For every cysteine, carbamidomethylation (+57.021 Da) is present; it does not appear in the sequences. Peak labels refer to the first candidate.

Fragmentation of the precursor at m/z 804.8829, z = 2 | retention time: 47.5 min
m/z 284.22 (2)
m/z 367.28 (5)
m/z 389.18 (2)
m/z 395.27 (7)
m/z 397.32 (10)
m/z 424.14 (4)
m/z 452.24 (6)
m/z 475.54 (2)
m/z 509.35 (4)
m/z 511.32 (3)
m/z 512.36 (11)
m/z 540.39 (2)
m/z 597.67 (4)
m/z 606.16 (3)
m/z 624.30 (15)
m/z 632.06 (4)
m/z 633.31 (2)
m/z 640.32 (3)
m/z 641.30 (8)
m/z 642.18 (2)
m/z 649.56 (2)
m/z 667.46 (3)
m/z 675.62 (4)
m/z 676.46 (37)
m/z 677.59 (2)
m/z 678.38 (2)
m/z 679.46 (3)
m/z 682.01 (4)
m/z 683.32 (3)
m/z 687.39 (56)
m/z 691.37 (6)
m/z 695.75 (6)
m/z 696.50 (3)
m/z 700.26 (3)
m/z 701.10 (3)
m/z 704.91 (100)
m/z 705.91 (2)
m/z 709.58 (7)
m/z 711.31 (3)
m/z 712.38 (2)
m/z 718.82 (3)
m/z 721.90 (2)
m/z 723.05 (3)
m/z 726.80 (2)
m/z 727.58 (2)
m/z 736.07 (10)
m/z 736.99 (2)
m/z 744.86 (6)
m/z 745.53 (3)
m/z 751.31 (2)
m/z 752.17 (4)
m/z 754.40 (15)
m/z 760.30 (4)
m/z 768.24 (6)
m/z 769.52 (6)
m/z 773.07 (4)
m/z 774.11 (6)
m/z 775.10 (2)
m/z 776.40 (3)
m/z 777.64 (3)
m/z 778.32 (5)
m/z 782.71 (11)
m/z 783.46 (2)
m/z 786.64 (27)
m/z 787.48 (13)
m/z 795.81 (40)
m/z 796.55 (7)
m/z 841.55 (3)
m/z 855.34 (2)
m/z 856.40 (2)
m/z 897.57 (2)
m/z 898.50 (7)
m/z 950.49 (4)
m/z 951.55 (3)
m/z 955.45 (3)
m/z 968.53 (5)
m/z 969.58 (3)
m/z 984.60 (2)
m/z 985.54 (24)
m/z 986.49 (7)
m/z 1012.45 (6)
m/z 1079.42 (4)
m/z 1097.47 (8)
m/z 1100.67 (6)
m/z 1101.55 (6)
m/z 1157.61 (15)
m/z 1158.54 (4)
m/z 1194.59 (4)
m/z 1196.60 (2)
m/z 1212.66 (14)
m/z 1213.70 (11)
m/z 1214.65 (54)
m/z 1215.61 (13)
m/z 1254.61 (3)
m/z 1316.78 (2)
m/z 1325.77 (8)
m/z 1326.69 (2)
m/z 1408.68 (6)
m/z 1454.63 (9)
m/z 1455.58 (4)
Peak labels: [(284.22, "y2"), (397.32, "y3"), (512.36, "y4"), (641.30, "y5"), (754.40, "y6"), (841.55, "y7"), (898.50, "y8"), (985.54, "y9"), (1157.61, "y11"), (1214.65, "y12"), (676.46, "y13^2+"), (1408.68, "y14"), (704.91, "y14^2+"), (395.27, "b4"), (452.24, "b5"), (509.35, "b6"), (624.30, "b7"), (711.31, "b8"), (855.34, "b10"), (1097.47, "b12"), (1212.66, "b13"), (1325.77, "b14"), (1454.63, "b15"), (1196.60, "y12-H2O"), (950.49, "b11-H2O"), (1194.59, "b13-H2O"), (367.28, "a4"), (683.32, "a8"), (795.81, "precursor-H2O^2+"), (642.18, "y5 M+1"), (951.55, "b11-H2O M+1"), (986.49, "y9 M+1"), (1158.54, "y11 M+1"), (1213.70, "b13 M+1"), (1215.61, "y12 M+1"), (1326.69, "b14 M+1"), (1455.58, "b15 M+1")]
Interpretation: TVGHGGDSGSIEDLEK(+8.01)
ID confidence: 0.99
Modifications: a heavy SILAC label on K16 | Monoisotopic mass: 1607.7518 Da | Intensity explained: 59% | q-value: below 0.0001 | Protein: Putative formate dehydrogenase SAV2309 (SAV2309, Q931G2) | Organism: Staphylococcus aureus | Observed mass: 1607.751 Da | Stretches of unproven order: T1-V2

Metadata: Species sampled: Staphylococcus aureus subsp. aureus str. Newman. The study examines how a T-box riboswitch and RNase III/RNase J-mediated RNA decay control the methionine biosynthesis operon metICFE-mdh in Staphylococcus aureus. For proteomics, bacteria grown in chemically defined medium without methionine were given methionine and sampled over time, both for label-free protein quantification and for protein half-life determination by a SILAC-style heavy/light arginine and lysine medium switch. Peptides were generated by digestion with trypsin. Fragmentation type: CID. MS2 resolution: low (0.5 m/z tolerance).